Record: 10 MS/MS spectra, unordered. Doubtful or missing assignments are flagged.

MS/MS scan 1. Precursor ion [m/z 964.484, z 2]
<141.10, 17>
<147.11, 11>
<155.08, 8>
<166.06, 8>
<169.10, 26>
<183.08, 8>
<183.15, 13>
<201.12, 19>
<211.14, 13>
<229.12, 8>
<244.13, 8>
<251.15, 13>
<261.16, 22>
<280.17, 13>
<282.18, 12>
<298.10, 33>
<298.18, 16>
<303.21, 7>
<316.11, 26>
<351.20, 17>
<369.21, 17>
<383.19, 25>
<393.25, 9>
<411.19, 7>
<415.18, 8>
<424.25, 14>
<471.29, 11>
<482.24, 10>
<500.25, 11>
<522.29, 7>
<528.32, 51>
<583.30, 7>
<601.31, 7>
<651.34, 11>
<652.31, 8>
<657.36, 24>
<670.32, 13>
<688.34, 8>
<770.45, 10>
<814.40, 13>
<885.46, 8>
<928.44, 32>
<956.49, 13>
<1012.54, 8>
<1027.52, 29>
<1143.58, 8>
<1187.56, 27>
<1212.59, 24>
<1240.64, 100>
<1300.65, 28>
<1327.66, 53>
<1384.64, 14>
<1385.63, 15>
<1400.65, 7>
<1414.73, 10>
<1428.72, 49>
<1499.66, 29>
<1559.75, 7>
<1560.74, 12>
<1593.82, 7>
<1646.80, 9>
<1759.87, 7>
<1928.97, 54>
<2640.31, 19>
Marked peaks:
885.46 y7
956.49 y8 +A
1187.56 y10 +C(cam)A
1300.65 y11 +I
814.40 y14^2 +DVI
415.18 b4
Proposed peptide: LEGDVIIC(cam)AAYAHELPR isolated at M+1
Confidence in the match: medium

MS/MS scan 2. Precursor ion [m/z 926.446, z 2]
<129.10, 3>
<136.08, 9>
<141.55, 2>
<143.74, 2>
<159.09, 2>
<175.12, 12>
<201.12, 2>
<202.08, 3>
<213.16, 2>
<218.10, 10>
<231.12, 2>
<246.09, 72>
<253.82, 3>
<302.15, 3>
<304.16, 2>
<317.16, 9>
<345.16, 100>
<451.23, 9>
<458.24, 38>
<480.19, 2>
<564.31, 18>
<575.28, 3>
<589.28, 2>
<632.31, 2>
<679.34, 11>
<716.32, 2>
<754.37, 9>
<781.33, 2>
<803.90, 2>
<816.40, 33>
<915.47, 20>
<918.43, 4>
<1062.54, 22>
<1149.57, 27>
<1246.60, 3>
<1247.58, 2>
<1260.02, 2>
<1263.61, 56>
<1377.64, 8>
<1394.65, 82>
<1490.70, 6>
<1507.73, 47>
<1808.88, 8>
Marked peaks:
175.12 y1 +R
304.16 y2 +E
451.23 y3 +F
564.31 y4 +I
679.34 y5 +D
816.40 y6 +H
915.47 y7 +V
1062.54 y8 +F
1149.57 y9 +S
575.28 y9^2
1263.61 y10 +N
632.31 y10^2
1394.65 y11 +M
1507.73 y12 +I
754.37 y12^2
803.90 y13^2 +V
246.09 b2 +(carb)-AM
345.16 b3 +V
458.24 b4 +I
589.28 b5 +M
1490.70 y12-NH3
218.10 a2
317.16 a3
202.08 internal NS
213.16 internal VI
231.12 internal MV
480.19 internal MNSF
Proposed peptide: (carb)-AMVIMNSFVHDIFER
Confidence in the match: fairly high
Backbone bonds with an ion: 13 of 14

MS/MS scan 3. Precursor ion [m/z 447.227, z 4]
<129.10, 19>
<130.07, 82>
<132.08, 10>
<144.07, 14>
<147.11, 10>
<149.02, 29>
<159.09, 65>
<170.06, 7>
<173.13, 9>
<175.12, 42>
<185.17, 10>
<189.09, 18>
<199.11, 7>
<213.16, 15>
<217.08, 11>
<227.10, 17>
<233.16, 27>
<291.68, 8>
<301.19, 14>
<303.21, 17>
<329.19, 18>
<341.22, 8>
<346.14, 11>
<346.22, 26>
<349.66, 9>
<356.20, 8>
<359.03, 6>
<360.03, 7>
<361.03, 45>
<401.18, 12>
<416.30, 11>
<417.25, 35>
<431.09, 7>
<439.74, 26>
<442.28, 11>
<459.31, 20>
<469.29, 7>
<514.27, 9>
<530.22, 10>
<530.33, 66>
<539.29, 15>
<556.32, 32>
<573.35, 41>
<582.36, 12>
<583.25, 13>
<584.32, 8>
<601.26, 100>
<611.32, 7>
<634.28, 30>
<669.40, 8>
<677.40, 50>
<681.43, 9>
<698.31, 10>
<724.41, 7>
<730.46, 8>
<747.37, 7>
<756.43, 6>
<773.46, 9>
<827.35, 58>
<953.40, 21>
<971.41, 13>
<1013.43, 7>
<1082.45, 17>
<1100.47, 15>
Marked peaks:
175.12 y1 +R
346.22 y2 +K(carb)
459.31 y3 +I
573.35 y4 +N
773.46 y6 +SL
601.26 b5
698.31 b6 +P
349.66 b6^2
827.35 b7 +E
1013.43 b8 +W
1100.47 b9 +S
442.28 y3-NH3
556.32 y4-NH3
669.40 y5-NH3
756.43 y6-NH3
584.32 y9-H2O^2
583.25 b5-H2O
1082.45 b9-H2O
329.19 a3
199.11 internal PE-CO
227.10 internal PE
341.22 internal LNI
401.18 internal RED
530.22 internal ERED
159.09 W immonium
Proposed peptide: AEREDPEWSLNIK(carb)R
Confidence in the match: fairly high
Backbone bonds with an ion: 9 of 13

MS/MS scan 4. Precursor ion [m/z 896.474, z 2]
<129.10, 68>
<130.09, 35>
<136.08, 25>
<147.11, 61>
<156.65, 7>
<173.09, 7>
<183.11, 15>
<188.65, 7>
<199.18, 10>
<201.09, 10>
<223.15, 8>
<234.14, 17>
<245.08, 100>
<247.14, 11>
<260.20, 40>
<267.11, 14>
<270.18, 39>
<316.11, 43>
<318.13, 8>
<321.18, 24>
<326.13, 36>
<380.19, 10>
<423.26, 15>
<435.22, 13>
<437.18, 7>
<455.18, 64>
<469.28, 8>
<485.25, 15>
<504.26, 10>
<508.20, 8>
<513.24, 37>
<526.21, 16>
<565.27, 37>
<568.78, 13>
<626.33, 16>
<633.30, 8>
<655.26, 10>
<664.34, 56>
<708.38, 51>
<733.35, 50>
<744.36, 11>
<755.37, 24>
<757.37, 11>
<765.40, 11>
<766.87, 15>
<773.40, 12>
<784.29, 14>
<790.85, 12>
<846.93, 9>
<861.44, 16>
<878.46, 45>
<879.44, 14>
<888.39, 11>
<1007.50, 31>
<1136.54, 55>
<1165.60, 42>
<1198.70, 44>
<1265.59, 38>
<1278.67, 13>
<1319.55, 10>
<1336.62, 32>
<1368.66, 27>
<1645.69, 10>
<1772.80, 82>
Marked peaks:
147.11 y1 +K
260.20 y2 +I
423.26 y3 +Y
1165.60 y9
1278.67 y10 +I
708.38 y11^2 +H
247.14 b2 +VF
513.24 b4 +EH
626.33 b5 +I
755.37 b6 +E
1368.66 b11
129.10 y1-H2O
130.09 y1-NH3
757.37 b12-H2O^2
485.25 a4
380.19 internal EHI
136.08 Y immonium
Proposed peptide: VFEHIEKNEELYIK isolated at M+1
Confidence in the match: high
Backbone bonds with an ion: 8 of 13

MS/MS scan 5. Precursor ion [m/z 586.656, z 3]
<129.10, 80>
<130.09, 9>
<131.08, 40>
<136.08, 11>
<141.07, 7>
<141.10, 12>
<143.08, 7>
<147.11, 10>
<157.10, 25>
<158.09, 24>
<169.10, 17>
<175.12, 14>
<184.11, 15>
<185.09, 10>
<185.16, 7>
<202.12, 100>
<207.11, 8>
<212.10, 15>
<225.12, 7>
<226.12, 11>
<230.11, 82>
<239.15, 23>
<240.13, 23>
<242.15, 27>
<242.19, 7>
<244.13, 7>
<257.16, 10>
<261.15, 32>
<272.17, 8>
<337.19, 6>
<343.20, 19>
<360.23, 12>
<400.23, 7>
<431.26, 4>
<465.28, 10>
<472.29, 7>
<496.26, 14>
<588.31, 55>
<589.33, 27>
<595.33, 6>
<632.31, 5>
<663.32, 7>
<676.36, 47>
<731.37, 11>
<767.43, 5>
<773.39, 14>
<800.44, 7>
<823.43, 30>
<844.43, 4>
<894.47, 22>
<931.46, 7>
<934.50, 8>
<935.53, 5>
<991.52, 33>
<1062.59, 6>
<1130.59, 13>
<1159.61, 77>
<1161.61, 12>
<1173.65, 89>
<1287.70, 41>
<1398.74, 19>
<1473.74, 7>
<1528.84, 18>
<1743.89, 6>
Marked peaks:
147.11 y1 +K
261.15 y2 +N
131.08 y2^2
360.23 y3 +V
431.26 y4 +A
589.33 y6 +GT
676.36 y7 +S
823.43 y8 +F
894.47 y9 +A
991.52 y10 +P
496.26 y10^2
1159.61 y12 +PA
1287.70 y13 +K
1528.84 y15 +IQ
800.44 y16^2 +A
230.11 b2 +(cam)-TA
343.20 b3 +I
767.43 b7
935.53 b9 +PA
1398.74 b14
129.10 y1-H2O
130.09 y1-NH3
244.13 y2-NH3
212.10 b2-H2O
202.12 a2
141.10 internal PA-CO
169.10 internal PA
240.13 internal APA
242.15 internal IQ
257.16 internal QK
337.19 internal PAPA
Proposed peptide: (cam)-TAIQKPAPAFSGTAVNK
Confidence in the match: fairly high
Backbone bonds with an ion: 14 of 16

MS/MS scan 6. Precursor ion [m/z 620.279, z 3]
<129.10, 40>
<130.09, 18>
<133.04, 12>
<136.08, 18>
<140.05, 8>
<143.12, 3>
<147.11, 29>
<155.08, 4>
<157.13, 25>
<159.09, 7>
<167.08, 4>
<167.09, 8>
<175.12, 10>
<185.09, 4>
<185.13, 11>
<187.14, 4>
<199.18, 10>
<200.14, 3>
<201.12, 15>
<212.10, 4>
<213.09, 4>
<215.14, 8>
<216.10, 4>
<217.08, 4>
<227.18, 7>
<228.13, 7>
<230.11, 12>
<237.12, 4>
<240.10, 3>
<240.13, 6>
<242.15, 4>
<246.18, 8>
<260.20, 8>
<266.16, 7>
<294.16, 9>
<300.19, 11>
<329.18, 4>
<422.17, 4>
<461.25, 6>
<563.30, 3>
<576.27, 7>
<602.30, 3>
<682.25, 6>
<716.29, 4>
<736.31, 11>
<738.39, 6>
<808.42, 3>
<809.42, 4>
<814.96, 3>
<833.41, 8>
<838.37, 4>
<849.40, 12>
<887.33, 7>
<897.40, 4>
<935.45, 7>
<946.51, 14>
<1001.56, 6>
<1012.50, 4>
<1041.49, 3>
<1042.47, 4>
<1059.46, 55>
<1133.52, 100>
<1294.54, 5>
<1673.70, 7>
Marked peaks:
147.11 y1 +K
422.17 y3 +C(cam)D
682.25 y5 +ME
716.29 y11^2
1673.70 y13 +IE
185.13 b2 +AL
935.45 b8
129.10 y1-H2O
130.09 y1-NH3
157.13 a2
133.04 C(cam) immonium
Proposed peptide: ALIEHPC(cam)NLQMEC(cam)DK isolated at M+1
Confidence in the match: fairly high
Backbone bonds with an ion: 6 of 14

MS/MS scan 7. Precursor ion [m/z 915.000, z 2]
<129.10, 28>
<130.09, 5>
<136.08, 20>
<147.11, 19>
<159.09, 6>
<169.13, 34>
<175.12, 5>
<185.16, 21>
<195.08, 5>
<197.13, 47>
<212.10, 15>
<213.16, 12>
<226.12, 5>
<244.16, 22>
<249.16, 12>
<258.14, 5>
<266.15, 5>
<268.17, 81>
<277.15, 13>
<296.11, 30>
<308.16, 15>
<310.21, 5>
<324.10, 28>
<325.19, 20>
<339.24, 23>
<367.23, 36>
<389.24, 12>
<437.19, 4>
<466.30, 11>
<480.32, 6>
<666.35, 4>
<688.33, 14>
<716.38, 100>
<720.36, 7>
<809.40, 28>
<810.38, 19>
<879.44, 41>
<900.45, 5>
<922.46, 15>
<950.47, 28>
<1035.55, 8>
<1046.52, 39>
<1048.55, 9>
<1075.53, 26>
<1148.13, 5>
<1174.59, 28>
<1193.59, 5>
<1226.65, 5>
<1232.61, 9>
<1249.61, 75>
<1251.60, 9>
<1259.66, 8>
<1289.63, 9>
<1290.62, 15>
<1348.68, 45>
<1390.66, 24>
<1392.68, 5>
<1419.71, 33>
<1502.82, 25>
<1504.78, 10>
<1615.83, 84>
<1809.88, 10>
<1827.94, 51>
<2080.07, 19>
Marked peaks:
147.11 y1 +K
389.24 y3 +LE
716.38 y6 +PTE
879.44 y7 +Y
950.47 y8 +A
1249.61 y11 +GNQ
1348.68 y12 +V
1419.71 y13 +A
1615.83 y15 +PV
213.16 b2 +VI
310.21 b3 +P
480.32 b5 +VA
129.10 y1-H2O
130.09 y1-NH3
258.14 y2-H2O
185.16 a2
268.17 internal PVA
367.23 internal PVAV
136.08 Y immonium
Proposed peptide: VIPVAVGNQAYPTELEK isolated at M+1
Confidence in the match: high
Backbone bonds with an ion: 10 of 16

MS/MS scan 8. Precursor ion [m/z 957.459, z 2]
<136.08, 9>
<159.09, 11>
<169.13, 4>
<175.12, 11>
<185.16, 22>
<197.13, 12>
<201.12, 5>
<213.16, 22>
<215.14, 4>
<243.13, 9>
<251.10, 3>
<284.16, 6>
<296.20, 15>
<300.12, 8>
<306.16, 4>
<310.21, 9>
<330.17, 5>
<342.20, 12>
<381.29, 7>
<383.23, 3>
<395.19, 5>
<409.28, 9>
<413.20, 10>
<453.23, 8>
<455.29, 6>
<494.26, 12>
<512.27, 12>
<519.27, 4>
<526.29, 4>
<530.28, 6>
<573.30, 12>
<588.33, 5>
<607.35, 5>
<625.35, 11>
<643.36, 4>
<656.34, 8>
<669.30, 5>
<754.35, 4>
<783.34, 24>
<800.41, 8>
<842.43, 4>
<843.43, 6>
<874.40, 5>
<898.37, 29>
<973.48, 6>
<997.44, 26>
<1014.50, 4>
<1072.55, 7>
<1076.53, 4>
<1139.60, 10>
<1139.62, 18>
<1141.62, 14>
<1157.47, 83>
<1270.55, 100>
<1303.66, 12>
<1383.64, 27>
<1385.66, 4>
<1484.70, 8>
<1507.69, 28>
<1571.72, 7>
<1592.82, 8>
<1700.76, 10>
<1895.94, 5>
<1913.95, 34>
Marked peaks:
175.12 y1 +R
306.16 y2 +M
453.23 y3 +F
669.30 y5 +SE
783.34 y6 +N
898.37 y7 +D
997.44 y8 +V
1157.47 y9 +C(cam)
1270.55 y10 +L
1383.64 y11 +I
1484.70 y12 +T
1571.72 y13 +S
1700.76 y14 +E
213.16 b2 +VL
342.20 b3 +E
530.28 b5 +ST
643.36 b6 +I
512.27 b5-H2O
625.35 b6-H2O
185.16 a2
197.13 internal TI-H2O
215.14 internal TI
243.13 internal LE
330.17 internal LES
Proposed peptide: VLESTILC(cam)VDNSEFMR isolated at M+1
Confidence in the match: high
Backbone bonds with an ion: 13 of 15

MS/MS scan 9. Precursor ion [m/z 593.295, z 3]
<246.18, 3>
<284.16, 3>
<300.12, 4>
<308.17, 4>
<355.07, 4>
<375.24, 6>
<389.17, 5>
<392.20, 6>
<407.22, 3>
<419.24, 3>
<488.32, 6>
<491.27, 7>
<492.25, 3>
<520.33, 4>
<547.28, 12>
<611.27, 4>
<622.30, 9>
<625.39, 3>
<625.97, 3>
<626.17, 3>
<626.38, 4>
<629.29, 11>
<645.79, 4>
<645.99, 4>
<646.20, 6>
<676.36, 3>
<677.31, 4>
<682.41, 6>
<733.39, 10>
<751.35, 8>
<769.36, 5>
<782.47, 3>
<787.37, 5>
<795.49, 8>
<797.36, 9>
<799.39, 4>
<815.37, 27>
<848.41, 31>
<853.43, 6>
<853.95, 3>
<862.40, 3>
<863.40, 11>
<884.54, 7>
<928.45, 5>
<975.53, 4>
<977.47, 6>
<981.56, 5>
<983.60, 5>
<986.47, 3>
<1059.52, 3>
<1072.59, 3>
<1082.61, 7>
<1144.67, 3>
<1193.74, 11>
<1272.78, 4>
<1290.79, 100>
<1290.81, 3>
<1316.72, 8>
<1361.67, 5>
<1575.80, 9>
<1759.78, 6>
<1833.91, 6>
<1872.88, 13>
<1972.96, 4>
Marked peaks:
246.18 y2 +VK
547.28 y4 +DW
733.39 y6 +SV
848.41 y7 +D
629.29 b5
815.37 b6 +W
928.45 b7 +L
611.27 b5-H2O
797.36 b6-H2O
787.37 a6
Proposed peptide: EIRDDWLDSVDWVK isolated at M+2
Confidence in the match: fairly high
Backbone bonds with an ion: 6 of 13

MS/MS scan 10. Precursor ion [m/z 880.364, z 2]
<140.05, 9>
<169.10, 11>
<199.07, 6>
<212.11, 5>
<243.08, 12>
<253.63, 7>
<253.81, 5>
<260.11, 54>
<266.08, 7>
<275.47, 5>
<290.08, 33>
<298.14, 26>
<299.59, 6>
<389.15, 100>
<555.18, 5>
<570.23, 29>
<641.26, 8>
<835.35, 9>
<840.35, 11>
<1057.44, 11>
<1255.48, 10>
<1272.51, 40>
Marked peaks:
570.23 y5
641.26 y6 +A
1272.51 y12
260.11 b2 +VC(cam)
389.15 b3 +E
1255.48 y12-NH3
290.08 internal C(cam)E
Proposed peptide: VC(cam)EVSETDQAAHGNEN
Confidence in the match: fairly high
Backbone bonds with an ion: 5 of 15
Termini: one end was not made by the enzyme

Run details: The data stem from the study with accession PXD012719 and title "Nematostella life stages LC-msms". The analysed material came from Nematostella vectensis. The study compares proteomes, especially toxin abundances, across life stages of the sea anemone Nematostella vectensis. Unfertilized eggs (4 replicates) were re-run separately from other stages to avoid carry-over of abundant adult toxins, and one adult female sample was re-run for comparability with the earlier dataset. Enzyme: trypsin. Tandem mass spectra were obtained on Q Exactive. Processing: isotope clusters collapsed and converted to charge 1; other peaks left as measured.